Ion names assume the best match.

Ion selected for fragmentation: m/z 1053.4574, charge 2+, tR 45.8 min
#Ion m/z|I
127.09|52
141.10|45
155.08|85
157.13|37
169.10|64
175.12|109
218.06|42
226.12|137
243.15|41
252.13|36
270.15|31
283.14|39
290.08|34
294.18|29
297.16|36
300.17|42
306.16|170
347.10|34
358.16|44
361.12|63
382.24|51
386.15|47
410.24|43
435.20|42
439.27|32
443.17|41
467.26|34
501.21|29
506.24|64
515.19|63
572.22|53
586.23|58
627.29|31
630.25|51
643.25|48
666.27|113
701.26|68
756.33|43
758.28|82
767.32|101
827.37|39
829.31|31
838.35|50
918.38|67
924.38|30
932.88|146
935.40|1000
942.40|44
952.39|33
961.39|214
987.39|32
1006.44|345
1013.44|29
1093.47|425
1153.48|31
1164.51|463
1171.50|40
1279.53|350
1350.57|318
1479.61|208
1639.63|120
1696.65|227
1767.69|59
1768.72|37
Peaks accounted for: 175.12 = y1; 306.16 = y2; 435.20 = y3; 506.24 = y4; 666.27 = y5; 767.32 = y6; 838.35 = y7; 935.40 = y8; 1006.44 = y9; 1093.47 = y10; 1164.51 = y11; 1279.53 = y12; 1350.57 = y13; 1479.61 = y14; 1639.63 = y15; 1696.65 = y16; 1767.69 = y17; 932.88 = y18^2; 961.39 = y19^2; 410.24 = b5; 467.26 = b6; 627.29 = b7; 756.33 = b8; 827.37 = b9; 942.40 = b10; 1013.44 = b11; 1171.50 = b13; 918.38 = y8-17; 952.39 = y19-18^2; 924.38 = b10-18; 1153.48 = b13-18; 157.13 = a2; 382.24 = a5; 439.27 = a6; 127.09 = GP-28 internal; 141.10 = PA-28 internal; 155.08 = GP internal; 169.10 = PA internal; 218.06 = GC(cam) internal; 226.12 = GPA internal; 252.13 = PAT-18 internal; 270.15 = PAT internal; 283.14 = GPAG internal; 290.08 = C(cam)E internal; 347.10 = GC(cam)E internal; 361.12 = C(cam)EA internal; 386.15 = PAGC(cam) internal; 515.19 = PAGC(cam)E internal; 586.23 = PAGC(cam)EA internal; 630.25 = PATC(cam)AE internal
Leading candidate: ALGPAGC(cam)EADASAPATC(cam)AEMR, probability 99%
Modifications: carbamidomethylation on C7 and carbamidomethylation on C17; Chemical formula: C83H136N26O32S3; Precursor mass error: +1.3 ppm; Matched intensity: 91%; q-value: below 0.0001; Source protein: Agrin (AGRN, O00468); Residues the ladder does not order: A1-L2

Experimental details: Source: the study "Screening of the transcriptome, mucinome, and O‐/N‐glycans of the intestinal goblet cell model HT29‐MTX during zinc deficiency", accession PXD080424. Material from Homo sapiens was analysed. Proteolytic enzyme: trypsin. Spectra were acquired by HCD fragmentation; the instrument was Orbitrap Eclipse.